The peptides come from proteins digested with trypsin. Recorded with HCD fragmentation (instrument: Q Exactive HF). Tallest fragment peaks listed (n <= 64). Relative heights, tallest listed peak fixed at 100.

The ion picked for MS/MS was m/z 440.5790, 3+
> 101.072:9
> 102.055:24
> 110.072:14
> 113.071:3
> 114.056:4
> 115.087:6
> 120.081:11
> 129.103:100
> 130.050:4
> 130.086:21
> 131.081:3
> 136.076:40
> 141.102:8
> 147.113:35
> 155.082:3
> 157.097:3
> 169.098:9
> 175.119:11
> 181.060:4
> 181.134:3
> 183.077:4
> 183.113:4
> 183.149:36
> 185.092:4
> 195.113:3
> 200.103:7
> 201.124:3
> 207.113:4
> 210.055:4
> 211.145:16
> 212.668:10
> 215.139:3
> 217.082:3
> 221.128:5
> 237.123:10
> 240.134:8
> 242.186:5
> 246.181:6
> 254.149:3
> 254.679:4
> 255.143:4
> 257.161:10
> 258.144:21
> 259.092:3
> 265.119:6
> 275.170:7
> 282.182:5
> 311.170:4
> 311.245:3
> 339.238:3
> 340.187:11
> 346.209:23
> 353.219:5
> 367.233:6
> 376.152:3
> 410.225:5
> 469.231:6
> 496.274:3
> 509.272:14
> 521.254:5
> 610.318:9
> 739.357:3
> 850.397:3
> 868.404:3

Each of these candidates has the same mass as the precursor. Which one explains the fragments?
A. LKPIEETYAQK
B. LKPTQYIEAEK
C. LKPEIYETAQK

LKPIEETYAQK, labeled A. Tally of matched b and y ions: 10 for A, 3 for B and 6 for C.

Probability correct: 0.99
Labelled peaks: 101.072 -> imm. Q; 102.055 -> imm. E; 129.103 -> y1-H2O; 130.086 -> y1-NH3; 136.076 -> imm. Y; 147.113 -> y1; 242.186 -> b2; 255.143 -> y4^2; 257.161 -> y2-H2O; 258.144 -> y2-NH3; 275.170 -> y2; 282.182 -> b5-H2O^2; 311.245 -> a3; 339.238 -> b3; 340.187 -> int(PIE); 346.209 -> y3; 469.231 -> int(PIEE); 509.272 -> y4; 610.318 -> y5; 739.357 -> y6; 850.397 -> y7-H2O; 868.404 -> y7